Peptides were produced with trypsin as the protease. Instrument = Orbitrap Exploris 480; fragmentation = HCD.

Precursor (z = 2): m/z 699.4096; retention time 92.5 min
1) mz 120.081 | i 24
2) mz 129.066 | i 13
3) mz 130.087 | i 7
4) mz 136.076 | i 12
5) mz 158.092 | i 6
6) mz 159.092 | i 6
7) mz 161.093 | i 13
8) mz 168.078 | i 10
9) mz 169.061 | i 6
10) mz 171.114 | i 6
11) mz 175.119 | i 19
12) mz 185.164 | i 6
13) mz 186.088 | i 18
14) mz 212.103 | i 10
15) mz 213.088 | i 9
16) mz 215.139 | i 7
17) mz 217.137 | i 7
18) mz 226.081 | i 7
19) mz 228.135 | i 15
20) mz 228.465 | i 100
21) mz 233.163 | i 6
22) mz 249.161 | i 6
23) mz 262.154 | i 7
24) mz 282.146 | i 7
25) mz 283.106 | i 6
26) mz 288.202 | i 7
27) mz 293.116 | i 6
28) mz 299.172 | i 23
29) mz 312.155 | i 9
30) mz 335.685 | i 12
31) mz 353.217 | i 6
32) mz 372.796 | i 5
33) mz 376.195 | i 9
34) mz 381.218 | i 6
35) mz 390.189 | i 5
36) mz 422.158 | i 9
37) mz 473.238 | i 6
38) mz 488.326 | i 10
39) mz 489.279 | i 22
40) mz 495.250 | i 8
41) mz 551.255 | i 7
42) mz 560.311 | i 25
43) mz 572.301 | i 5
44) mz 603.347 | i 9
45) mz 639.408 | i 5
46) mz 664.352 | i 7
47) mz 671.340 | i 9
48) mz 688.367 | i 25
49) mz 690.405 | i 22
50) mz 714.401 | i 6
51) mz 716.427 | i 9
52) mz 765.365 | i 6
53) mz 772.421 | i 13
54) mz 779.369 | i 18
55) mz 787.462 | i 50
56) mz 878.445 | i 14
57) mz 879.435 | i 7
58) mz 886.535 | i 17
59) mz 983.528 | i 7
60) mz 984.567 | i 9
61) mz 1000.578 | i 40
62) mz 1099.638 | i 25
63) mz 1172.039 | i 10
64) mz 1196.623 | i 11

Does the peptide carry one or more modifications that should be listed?
Modifications to report: none.

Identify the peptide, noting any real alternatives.
QGLVNVALDILSR
Conf.: 99%
Other contenders: n/a

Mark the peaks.
m/z 175.119: y1
m/z 262.154: y2
m/z 488.326: y4
m/z 603.347: y5
m/z 716.427: y6
m/z 787.462: y7
m/z 886.535: y8
m/z 1000.578: y9
m/z 1099.638: y10
m/z 186.088: b2
m/z 299.172: b3
m/z 168.078: b2-H2O
m/z 169.061: b2-NH3
m/z 282.146: b3-NH3
m/z 381.218: b4-NH3
m/z 495.250: b5-NH3
m/z 158.092: a2
m/z 690.405: precursor-H2O 2+

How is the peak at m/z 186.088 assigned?
What appears at m/z 186.088 is b2, namely the first 2 residues (QG), charge 1+.

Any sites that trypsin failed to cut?
It has none.